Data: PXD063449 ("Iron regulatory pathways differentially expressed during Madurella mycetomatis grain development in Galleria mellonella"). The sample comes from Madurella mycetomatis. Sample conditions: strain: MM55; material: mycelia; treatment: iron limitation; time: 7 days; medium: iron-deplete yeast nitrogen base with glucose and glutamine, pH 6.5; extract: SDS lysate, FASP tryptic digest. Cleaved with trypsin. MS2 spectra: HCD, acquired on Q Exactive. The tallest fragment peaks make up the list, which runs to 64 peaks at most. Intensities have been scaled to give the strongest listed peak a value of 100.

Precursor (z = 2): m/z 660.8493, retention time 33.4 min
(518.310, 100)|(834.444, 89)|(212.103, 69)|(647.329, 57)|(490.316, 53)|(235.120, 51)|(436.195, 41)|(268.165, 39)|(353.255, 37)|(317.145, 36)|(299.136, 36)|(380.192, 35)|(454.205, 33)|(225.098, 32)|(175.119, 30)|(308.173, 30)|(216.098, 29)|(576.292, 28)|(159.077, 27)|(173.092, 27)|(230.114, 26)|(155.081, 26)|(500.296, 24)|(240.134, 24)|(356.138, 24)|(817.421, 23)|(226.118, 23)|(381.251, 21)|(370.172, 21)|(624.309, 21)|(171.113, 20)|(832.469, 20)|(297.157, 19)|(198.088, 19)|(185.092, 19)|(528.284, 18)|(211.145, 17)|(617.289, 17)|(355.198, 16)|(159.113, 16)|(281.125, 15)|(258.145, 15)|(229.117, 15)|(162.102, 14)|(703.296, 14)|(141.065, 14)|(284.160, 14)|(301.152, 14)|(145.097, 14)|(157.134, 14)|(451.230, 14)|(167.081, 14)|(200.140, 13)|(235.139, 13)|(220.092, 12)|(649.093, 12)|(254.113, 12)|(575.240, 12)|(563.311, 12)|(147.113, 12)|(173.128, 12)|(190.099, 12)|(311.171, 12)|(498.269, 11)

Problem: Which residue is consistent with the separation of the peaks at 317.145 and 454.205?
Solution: Spacing 137.060 -> histidine (H), residue mass 137.059.

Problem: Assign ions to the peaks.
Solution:
a2	145.10
b2-18	155.08
b2	173.09
int GAS-18	198.09
b3-18	212.10
int GAS	216.10
y2	220.09
b3	230.11
int ASV-18	240.13
int ASV	258.15
int PLG	268.17
int SVP	284.16
y3-18	299.14
b4	301.15
int GIH	308.17
y3	317.15
int ASVP	355.20
b5-18	370.17
int PLGI	381.25
y4-18	436.20
y4	454.21
int PLGIH	518.31
y6	624.31
y8-17	817.42
y8	834.44

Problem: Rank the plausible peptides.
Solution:
  ATGASVPLGIHPSN | 99%

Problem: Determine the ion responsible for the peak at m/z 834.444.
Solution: Assignment for m/z 834.444: y8, i.e. the last 8 residues (PLGIHPSN), charge 1+.

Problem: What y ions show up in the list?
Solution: y2, y3, y4, y6 and y8.

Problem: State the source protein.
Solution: KOW domain-containing protein (MMYC01_202025, A0A175WEX7), residues 94 to 107.

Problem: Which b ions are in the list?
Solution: b2, b3 and b4.